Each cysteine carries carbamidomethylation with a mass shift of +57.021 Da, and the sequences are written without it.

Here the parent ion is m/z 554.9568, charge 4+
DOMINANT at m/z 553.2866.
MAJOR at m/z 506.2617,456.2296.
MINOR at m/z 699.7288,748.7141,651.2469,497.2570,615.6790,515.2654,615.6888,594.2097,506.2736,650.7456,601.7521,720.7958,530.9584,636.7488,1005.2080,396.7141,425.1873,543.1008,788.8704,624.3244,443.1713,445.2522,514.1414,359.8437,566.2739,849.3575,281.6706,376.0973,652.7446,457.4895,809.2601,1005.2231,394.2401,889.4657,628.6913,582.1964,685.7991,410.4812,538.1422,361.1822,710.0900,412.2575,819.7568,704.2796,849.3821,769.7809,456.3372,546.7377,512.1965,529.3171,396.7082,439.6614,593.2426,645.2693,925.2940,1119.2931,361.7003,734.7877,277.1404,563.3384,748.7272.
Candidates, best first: {"HAS[Phospho]S[Phospho]S[Phospho]PES[Phospho]PKPAPAPGSHR": "very likely, 90%"}
Modified residues: phosphorylation on S3, phosphorylation on S4, phosphorylation on S5 and phosphorylation on S8
Precursor mass error: +4.0 ppm
Backbone bonds with an ion: 9 of 18
Order not shown by the fragments: H1-S3, P6-K10, G16-R19
Identified fragments:
277.1404  y5^2+
376.0973  b3
396.7082  y8^2+
456.2296  y4
543.1008  b4
553.2866  y5
615.6888  b10-H3PO4^2+
624.3244  y6
699.7288  b12-H3PO4^2+
710.0900  b5
748.7141  b12^2+
788.8704  y15-H3PO4^2+
889.4657  y9
1005.2080  b8-H3PO4

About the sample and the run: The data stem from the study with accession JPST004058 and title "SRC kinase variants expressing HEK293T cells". The sample is from Homo sapiens. Recorded for this sample: strain: HEK293T; material: cell lysate; extract: TiO2 phosphopeptide enrichment. Enzymatic digestion was performed using trypsin.